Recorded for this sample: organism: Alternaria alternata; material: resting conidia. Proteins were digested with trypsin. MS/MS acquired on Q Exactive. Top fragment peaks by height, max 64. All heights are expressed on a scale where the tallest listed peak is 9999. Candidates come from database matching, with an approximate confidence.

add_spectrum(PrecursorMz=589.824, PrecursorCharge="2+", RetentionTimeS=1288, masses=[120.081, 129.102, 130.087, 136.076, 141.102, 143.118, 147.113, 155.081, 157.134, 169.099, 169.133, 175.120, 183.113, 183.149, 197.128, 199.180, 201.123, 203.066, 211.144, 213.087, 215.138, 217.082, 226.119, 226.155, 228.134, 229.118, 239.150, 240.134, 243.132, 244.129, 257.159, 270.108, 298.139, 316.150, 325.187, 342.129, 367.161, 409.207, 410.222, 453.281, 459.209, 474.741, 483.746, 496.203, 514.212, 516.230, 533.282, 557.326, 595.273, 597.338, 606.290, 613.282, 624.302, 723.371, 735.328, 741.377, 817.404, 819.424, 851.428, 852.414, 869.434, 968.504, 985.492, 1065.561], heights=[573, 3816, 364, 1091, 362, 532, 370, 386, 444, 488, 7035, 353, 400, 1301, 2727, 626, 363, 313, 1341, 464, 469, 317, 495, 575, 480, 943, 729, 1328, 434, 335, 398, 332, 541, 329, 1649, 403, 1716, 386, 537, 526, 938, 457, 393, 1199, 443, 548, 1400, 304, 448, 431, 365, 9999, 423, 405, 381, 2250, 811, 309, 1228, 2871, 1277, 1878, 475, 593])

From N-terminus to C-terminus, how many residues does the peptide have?
The peptide is 11 residues long.

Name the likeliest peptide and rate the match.
IPVQKPGPDEV, very high, 99%

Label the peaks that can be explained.
155.081: int. PG | 169.133: int. PV-28 | 183.149: a(2) | 197.128: int. PV | 211.144: b(2) | 213.087: int. PD | 226.155: int. KP | 228.134: int. VQ | 229.118: y(2)-18 | 257.159: int. QK | 270.108: int. GPD | 325.187: int. PVQ | 342.129: int. PDE | 367.161: int. PGPD | 453.281: int. PVQK | 459.209: y(4) | 496.203: int. PGPDE | 516.230: y(5) | 533.282: y(10)^2+ | 595.273: y(6)-18 | 613.282: y(6) | 723.371: y(7)-18 | 741.377: y(7) | 851.428: y(8)-18 | 852.414: y(8)-17 | 869.434: y(8) | 968.504: y(9) | 1065.561: y(10)

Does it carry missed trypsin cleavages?
Zero.

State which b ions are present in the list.
b2.

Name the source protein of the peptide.
alcohol dehydrogenase (AA0117_g6500, A0A177DK14, Alternaria alternata), residues 25 to 35; it is shared, with other genes numbering 2.

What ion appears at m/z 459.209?
At m/z 459.209 the ion is y(4), which denotes the last 4 residues (PDEV), charge 1+.